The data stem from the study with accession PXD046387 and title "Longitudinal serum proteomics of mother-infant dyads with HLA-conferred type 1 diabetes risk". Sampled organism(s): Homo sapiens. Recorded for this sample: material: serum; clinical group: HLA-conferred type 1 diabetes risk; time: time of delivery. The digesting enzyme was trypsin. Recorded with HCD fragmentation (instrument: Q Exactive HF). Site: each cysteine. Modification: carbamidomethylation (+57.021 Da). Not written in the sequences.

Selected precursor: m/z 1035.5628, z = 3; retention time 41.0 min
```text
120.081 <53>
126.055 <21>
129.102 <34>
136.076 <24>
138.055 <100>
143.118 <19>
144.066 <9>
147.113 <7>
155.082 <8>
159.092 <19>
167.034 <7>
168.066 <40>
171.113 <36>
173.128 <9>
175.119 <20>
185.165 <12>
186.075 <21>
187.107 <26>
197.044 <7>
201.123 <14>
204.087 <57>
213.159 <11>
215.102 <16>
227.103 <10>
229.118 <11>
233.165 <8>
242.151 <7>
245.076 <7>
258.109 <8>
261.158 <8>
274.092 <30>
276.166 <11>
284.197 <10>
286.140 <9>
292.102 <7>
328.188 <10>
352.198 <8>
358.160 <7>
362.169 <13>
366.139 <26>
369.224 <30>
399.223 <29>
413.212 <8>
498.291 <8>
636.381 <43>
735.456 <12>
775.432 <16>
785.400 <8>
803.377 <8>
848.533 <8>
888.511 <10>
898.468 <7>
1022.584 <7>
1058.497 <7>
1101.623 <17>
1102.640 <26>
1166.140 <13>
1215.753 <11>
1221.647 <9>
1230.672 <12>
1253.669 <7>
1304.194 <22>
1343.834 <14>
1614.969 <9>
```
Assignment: AVLDVFEEGTEASAATAVKITLLSALVETR (prob. 99%)
Precursor error: +0.4 ppm
From protein: Alpha-1-antichymotrypsin (SERPINA3, P01011)
Position in protein: 361-390
Precursor neutral mass: 3103.667 Da
Stretches of unproven order: A1-V2, G9-T10, E11-A15, T16-V18, K19-I20, T21-L22, S24-E28
Explained peaks: 175.119 -> y1 | 276.166 -> y2 | 775.432 -> y7 | 888.511 -> y8 | 1102.640 -> y10 | 1343.834 -> y12 | 1614.969 -> y15 | 1022.584 -> y20^2+ | 1101.623 -> y22^2+ | 1166.140 -> y23^2+ | 1230.672 -> y24^2+ | 1304.194 -> y25^2+ | 171.113 -> b2 | 284.197 -> b3 | 399.223 -> b4 | 498.291 -> b5 | 1221.647 -> y24-H2O^2+ | 143.118 -> a2 | 328.188 -> int(VLD) | 362.169 -> int(DVF) | 120.081 -> immonium F